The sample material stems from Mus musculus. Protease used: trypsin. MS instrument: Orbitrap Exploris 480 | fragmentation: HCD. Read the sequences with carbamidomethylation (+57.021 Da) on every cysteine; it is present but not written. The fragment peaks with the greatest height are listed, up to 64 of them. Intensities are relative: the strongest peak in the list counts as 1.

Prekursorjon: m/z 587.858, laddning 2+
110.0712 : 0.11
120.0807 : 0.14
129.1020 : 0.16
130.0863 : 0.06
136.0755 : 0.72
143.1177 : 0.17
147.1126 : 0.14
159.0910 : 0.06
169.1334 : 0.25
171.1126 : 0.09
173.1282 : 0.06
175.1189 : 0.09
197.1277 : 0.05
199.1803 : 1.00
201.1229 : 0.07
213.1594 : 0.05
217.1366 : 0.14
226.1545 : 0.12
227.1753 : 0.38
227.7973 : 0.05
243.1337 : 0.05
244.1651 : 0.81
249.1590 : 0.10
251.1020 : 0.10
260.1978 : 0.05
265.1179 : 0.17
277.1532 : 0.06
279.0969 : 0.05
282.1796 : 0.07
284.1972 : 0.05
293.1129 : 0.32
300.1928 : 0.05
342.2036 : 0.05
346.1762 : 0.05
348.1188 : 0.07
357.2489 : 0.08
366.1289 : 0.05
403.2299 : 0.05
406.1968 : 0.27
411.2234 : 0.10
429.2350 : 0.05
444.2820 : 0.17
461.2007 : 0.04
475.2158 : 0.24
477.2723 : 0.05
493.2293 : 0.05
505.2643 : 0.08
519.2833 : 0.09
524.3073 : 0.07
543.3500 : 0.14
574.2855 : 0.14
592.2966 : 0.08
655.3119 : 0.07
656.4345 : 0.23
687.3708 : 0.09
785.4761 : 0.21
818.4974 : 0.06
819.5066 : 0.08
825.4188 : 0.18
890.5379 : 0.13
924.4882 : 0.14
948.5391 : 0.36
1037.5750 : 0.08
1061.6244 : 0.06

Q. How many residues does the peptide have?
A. Residues: 10.

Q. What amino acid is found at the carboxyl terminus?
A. Lysine, K.

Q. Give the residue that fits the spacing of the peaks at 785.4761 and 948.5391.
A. Measured gap 163.0630 versus residue mass 163.0633: a match to tyrosine (Y).

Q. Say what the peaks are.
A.
- y1 +K, 147.1126
- y2 +P, 244.1651
- y3 +I, 357.2489
- y4 +S, 444.2820
- y5 +V, 543.3500
- y6 +L, 656.4345
- y7 +E, 785.4761
- y8 +Y, 948.5391
- y9 +L, 1061.6244
- b2 +LL, 227.1753
- b4 +YE, 519.2833
- y1-H2O, 129.1020
- y1-NH3, 130.0863
- y2-H2O, 226.1545
- a2, 199.1803
- int SI-CO, 173.1282
- int SI, 201.1229
- int LV, 213.1594
- int EL, 243.1337
- int LY-CO, 249.1590
- int YE-CO, 265.1179
- int LY, 277.1532
- int LVS-H2O, 282.1796
- int YE, 293.1129
- int LVS, 300.1928
- int ELV, 342.2036
- int LYE, 406.1968
- int ELVS, 429.2350
- int YELV, 505.2643
- immonium Y, 136.0755

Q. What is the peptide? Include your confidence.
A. LLYELVSIPK
Estimated confidence: high, 99%
Runners-up: none
Another precursor seems to contribute: LMDYSLLVGIHDVER [z=3] - y1 175.1189, y3 403.2299, y5 655.3119, y7 825.4188, y8 924.4882, y9 1037.5750